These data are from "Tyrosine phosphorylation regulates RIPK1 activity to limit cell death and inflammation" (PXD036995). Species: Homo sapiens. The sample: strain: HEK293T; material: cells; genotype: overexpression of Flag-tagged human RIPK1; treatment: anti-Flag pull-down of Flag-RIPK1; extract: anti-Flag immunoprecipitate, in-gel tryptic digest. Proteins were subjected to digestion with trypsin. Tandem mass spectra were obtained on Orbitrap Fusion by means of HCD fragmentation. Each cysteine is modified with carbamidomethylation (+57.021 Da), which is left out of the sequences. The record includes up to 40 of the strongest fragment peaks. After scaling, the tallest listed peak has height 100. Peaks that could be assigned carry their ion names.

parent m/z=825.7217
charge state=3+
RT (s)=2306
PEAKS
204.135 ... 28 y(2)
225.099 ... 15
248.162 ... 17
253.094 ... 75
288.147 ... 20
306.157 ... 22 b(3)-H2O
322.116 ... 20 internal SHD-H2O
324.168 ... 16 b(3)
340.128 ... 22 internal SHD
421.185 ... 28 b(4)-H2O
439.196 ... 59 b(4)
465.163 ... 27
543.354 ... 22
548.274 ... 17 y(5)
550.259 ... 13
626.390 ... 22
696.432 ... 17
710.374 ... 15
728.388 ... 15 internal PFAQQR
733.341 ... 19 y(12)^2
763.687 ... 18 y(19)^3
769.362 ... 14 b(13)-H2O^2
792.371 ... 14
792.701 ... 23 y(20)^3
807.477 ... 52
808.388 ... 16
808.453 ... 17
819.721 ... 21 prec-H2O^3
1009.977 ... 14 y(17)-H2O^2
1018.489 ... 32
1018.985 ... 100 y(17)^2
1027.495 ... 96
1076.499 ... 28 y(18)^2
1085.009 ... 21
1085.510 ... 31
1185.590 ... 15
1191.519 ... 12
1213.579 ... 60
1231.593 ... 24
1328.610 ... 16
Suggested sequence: VSHDPFAQQRPYEN[-17.0265]FQNTEGK
ID confidence: 0.15
Alternative assignments: VSHDPFAQQRPYENFQ[-17.0265]NTEGK [0.10]; VSHDPFAQ[-17.0265]QRPYENFQNTEGK [0.05]; VSHDPFAQQ[-17.0265]RPYENFQNTEGK [0.05]; something unlisted [0.65]
Precursor neutral mass: 2474.143 Da